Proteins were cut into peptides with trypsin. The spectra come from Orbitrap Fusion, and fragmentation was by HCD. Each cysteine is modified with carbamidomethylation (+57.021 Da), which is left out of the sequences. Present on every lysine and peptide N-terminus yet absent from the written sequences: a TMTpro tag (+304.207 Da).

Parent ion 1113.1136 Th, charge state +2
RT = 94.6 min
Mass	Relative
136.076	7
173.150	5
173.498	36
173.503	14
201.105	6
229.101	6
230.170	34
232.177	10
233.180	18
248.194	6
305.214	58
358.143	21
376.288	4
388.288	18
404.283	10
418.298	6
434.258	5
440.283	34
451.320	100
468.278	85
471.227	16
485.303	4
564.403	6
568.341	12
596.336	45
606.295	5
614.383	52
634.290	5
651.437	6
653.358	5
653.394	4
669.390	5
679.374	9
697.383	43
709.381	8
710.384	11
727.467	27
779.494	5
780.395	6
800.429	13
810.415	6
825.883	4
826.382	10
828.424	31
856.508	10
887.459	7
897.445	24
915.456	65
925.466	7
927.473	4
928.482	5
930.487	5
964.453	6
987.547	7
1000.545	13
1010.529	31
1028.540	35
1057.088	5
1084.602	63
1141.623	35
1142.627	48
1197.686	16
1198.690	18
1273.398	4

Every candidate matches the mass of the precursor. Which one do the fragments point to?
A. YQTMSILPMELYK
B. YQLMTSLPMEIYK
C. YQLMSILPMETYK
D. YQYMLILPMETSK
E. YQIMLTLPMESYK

Selected: A, YQTMSILPMELYK.

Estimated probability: 0.99
What each peak is: y1 = 451.320; y2 = 614.383; y3 = 727.467; y4 = 856.508; y5 = 987.547; y6 = 1084.602; y7 = 1197.686; b1 = 468.278; b2 = 596.336; b3 = 697.383; b4 = 828.424; b5 = 915.456; b6 = 1028.540; b7 = 1141.623; b3-H2O = 679.374; b4-H2O = 810.415; b5-H2O = 897.445; b6-H2O = 1010.529; a1 = 440.283; a2 = 568.341; a3 = 669.390; a4 = 800.429; a5 = 887.459; a6 = 1000.545; internal-PM-CO = 201.105; internal-PM = 229.101; internal-PME = 358.143; internal-LPME = 471.227; internal-PMELY = 634.290; immonium Y = 136.076; tag ion = 305.214; b7 iso1 = 1142.627; y7 iso1 = 1198.690